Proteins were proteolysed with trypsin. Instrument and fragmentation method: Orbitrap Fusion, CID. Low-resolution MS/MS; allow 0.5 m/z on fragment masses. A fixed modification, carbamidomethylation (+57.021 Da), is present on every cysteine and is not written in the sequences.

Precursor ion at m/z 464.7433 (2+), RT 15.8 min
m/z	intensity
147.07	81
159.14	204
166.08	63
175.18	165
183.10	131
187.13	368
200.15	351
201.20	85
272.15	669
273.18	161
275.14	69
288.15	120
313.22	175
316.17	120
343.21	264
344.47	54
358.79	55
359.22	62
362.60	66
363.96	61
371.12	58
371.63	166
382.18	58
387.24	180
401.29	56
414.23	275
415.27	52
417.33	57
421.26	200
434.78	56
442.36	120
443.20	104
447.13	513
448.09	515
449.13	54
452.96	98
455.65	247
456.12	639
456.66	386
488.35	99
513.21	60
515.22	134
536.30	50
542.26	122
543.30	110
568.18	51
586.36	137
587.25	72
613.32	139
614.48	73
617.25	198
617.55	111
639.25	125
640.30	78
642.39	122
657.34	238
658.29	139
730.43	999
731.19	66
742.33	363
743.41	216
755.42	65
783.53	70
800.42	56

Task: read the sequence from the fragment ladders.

The precursor ion at m/z 464.7433 carries charge 2+, so its neutral mass is 927.472 Da.

y series, read from the C-terminus, starting from water plus a proton (19.018):
y1 175.18: +156.16 = R
y2 272.15: +96.97 = P
y3 343.21: +71.06 = A
y4 414.23: +71.02 = A
y5 542.26: +128.03 = K/Q
y6 613.32: +71.06 = A
y7 742.33: +129.01 = E
Subtract the last y ion from the whole peptide (MH+): 186.15 = a gap that fits W, or A + D, or E + G, or S + V (order open)

With a proton (1.007) as the starting point, the b ladder from the N-terminus reads:
b ion 187.13: +186.12 = a gap that fits W, or A + D, or E + G, or S + V (order open)
b ion 316.17: +129.04 = E
b ion 387.24: +71.07 = A
b ion 515.22: +127.98 = K/Q
b ion 586.36: +71.14 = A
b ion 657.34: +70.98 = A
(MH+ - H2O) less the final b ion: 253.13 = a gap that fits P + R (order open)

Result: [186.12 Da]EA(K/Q)AAPR, incomplete where a mass is shown.

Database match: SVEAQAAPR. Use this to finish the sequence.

SV accounts for the 186.12 gap (calc. 186.100).
The peptide's calculated mass is 927.477 Da.

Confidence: 0.99
Peak assignments: 175.18 (y1 +R), 272.15 (y2 +P), 343.21 (y3 +A), 414.23 (y4 +A), 542.26 (y5 +Q), 613.32 (y6 +A), 742.33 (y7 +E), 421.26 (y8(2+) +V), 187.13 (b2 +SV), 316.17 (b3 +E), 387.24 (b4 +A), 515.22 (b5 +Q), 586.36 (b6 +A), 657.34 (b7 +A), 639.25 (b7-H2O), 159.14 (a2), 288.15 (a3), 359.22 (a4), 456.12 (precursor-H2O(2+)), 456.66 (precursor-NH3(2+)), 415.27 (y4+i), 614.48 (y6+i), 743.41 (y7+i)